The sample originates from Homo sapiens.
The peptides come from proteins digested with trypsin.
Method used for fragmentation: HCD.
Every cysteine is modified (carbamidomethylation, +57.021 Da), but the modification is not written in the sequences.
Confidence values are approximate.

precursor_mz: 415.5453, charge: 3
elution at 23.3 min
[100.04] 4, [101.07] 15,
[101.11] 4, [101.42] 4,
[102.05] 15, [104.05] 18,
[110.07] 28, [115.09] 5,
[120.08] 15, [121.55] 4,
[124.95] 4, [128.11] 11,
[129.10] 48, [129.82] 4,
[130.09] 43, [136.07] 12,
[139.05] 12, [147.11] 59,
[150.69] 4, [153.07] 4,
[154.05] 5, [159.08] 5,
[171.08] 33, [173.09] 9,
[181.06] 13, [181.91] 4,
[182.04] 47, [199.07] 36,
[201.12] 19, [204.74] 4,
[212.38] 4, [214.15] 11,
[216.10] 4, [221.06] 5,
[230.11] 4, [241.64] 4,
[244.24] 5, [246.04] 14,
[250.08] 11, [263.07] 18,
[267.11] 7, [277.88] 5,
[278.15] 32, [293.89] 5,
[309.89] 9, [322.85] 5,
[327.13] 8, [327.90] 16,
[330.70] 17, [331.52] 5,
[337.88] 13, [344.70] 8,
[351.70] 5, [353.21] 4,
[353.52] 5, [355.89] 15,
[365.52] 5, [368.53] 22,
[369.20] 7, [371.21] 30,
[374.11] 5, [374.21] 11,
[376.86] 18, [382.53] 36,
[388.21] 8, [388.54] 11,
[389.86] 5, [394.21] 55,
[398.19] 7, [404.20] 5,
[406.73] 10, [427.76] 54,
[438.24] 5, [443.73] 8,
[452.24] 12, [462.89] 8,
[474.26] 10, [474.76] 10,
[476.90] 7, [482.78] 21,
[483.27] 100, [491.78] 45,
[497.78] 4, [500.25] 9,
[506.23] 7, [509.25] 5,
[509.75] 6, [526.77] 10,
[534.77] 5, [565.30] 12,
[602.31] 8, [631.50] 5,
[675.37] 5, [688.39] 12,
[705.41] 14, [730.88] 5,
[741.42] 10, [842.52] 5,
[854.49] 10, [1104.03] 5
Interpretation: DM[+15.9949]QLGRLHMK (prob. 0.99)
Modifications: oxidation on M2 | Intensity explained: 44% | Backbone bonds with an ion: 6 of 9 | Source protein: Complement C5 (C5, P01031) | Position in protein: 746-755 | Taxon: Homo sapiens | Order not shown by the fragments: G5-H8
Peak identities:
* 101.07 = imm Q
* 101.11 = imm K
* 104.05 = imm M
* 110.07 = imm H
* 129.10 = y1-H2O
* 130.09 = y1-NH3
* 147.11 = y1
* 199.07 = b2-CH4SO
* 263.07 = b2
* 278.15 = y2
* 327.13 = b3-CH4SO
* 371.21 = y6²⁺
* 394.21 = parent-CH4SO³⁺
* 427.76 = y7²⁺
* 483.27 = y8-NH3²⁺
* 491.78 = y8²⁺
* 565.30 = y9²⁺
* 741.42 = y6